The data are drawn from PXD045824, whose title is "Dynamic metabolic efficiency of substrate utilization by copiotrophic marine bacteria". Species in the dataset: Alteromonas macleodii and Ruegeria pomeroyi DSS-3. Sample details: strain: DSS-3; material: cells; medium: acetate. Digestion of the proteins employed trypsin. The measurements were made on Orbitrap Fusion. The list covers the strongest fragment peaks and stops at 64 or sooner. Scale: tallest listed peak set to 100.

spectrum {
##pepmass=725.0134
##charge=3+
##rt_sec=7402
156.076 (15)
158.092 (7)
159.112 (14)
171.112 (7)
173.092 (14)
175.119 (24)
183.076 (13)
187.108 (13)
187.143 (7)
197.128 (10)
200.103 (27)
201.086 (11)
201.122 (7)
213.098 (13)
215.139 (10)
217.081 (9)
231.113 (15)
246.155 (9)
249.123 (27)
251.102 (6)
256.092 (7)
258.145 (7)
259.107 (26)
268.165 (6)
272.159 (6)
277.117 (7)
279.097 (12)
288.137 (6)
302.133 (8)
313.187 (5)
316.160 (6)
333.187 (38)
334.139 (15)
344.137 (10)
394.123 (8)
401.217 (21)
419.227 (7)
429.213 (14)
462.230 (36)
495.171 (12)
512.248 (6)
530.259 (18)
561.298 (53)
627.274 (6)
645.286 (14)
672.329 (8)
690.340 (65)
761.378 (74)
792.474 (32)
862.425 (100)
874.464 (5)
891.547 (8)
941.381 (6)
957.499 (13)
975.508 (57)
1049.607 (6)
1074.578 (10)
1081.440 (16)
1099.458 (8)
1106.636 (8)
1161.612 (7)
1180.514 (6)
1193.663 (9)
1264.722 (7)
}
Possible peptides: {"EFGLTDYDASVLTAEVESAR": "very high"}
PTMs: none
Mass error: -1.8 ppm
Backbone bonds with an ion: 14 of 19
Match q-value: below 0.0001
From protein: Aspartyl/glutamyl-tRNA(Asn/Gln) amidotransferase subunit B (gatB, Q5LPK1)
Protein's organism: Ruegeria pomeroyi
Observed mass: 2172.018 Da
Residues whose order the peaks leave open: E1-F2, L4-D8
Identified fragments:
y1-NH3	158.09
int(SV-CO)	159.11
int(GL)	171.11
int(TA)	173.09
y1	175.12
int(AE-H2O)	183.08
int(SV)	187.11
int(LT-CO)	187.14
int(LT-H2O)	197.13
int(AE)	201.09
int(LT)	215.14
int(TD)	217.08
y2	246.16
a2	249.12
int(DY-CO)	251.10
int(ASV)	258.15
b2-H2O	259.11
int(GLT)	272.16
b2	277.12
int(DY)	279.10
int(TAE)	302.13
y3-NH3	316.16
y3	333.19
b3	334.14
int(DYD)	394.12
int(FGLT)	419.23
b4-H2O	429.21
y4	462.23
int(TDYD)	495.17
b5-H2O	530.26
y5	561.30
b6-H2O	645.29
y6-H2O	672.33
y6	690.34
y7	761.38
y8	862.43
b8	941.38
y9-H2O	957.50
y9	975.51
y10	1074.58
b10-H2O	1081.44
b10	1099.46
y11	1161.61
b11-H2O	1180.51